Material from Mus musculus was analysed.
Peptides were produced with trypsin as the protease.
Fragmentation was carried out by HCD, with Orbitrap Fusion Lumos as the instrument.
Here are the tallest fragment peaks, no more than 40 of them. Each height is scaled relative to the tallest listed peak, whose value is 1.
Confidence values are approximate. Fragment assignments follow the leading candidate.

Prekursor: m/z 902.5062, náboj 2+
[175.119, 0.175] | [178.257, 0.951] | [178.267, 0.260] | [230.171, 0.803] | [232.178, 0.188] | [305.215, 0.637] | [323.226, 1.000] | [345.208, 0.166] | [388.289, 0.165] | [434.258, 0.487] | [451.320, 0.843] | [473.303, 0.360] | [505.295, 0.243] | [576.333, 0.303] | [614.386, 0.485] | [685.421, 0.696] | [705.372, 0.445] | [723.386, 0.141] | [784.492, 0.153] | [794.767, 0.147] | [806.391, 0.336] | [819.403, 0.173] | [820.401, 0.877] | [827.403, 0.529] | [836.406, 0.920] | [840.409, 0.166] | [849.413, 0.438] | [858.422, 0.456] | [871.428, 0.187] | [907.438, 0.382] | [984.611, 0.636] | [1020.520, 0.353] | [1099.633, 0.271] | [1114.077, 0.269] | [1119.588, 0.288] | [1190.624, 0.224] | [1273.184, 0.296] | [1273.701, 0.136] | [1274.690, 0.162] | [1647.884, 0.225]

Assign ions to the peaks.
305.215: intact tag
434.258: b1
451.320: y1
505.295: b2
576.333: b3
614.386: y2
685.421: y3
705.372: b4
784.492: y4
820.401: b5
907.438: b6
984.611: y6
1020.520: b7
1099.633: y7
1119.588: b8
1190.624: b9

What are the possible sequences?
[TMTpro]-EAAEN[Deamidated]SLVAYK[TMTpro] [very strong, 99%]